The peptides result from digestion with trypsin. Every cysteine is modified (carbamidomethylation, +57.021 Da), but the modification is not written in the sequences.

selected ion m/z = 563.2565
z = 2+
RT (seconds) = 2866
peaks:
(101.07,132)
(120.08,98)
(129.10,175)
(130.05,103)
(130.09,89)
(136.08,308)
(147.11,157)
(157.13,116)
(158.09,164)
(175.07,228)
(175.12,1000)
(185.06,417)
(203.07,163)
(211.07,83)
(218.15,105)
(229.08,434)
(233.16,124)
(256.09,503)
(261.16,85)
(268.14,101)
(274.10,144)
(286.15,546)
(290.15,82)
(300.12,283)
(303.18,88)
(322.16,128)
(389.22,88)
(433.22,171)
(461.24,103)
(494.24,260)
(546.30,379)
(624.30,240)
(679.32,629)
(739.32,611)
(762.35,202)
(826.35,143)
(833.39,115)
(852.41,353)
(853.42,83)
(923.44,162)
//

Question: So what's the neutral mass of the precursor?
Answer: Result 1124.498 Da; calc: (m/z − 1.00728) × 2.

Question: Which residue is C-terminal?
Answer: Lysine [K].

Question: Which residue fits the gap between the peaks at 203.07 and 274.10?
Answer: They sit 71.03 apart, and that matches alanine (A) (residue mass 71.04).

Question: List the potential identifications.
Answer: DSALDYNEAK
Estimated confidence: firm
Other contenders: none found

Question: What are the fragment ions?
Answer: 129.10 y1-H2O; 130.09 y1-NH3; 136.08 imm Y; 147.11 y1; 175.07 a2; 185.06 b2-H2O; 203.07 b2; 218.15 y2; 256.09 b3-H2O; 274.10 b3; 461.24 y4; 624.30 y5; 739.32 y6; 852.41 y7; 923.44 y8